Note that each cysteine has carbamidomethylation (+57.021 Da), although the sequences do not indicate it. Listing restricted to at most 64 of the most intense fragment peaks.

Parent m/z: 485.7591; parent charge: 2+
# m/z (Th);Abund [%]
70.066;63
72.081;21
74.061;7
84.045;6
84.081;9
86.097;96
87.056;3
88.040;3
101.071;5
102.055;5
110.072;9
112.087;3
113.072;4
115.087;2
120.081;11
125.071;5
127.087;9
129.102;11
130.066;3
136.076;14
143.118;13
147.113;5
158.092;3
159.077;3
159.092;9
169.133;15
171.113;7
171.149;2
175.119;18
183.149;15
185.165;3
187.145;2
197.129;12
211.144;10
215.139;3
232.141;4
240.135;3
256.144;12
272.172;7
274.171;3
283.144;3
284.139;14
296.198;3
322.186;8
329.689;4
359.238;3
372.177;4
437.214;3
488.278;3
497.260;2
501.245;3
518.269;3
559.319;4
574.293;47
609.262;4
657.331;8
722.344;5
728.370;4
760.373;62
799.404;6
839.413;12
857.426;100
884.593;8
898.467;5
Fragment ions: 175.119 (y1), 272.172 (y2), 574.293 (y5), 760.373 (y6), 857.426 (y7), 211.144 (b2), 158.092 (y1-17), 372.177 (y6-17^2), 839.413 (y7-18), 183.149 (a2), 256.144 (PW-28 internal), 284.139 (PW internal), 70.066 (immonium P), 74.061 (immonium T), 86.097 (immonium L/I), 87.056 (immonium N), 112.087 (immonium R-17), 159.092 (immonium W)
Best match: LPWSNTPR
Confidence in the match: 98%
PTMs: none
Explained intensity: 65%
Cleavages seen: 5 of 7
Observed mass: 969.504 Da
Residues the ladder does not order: S4-T6

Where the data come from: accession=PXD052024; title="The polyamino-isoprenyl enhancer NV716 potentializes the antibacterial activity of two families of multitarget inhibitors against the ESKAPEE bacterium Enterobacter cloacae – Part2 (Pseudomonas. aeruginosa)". The sample originates from Pseudomonas aeruginosa BWHPSA046. Conditions of this sample: strain: PAO1; material: total cell lysate; extract: streptavidin enrichment of desthiobiotin-clicked proteins. Digest: trypsin. The mass spectrometer used for acquisition was Q Exactive Plus. Fragments with a clear isotope pattern were recalculated as singly charged ions.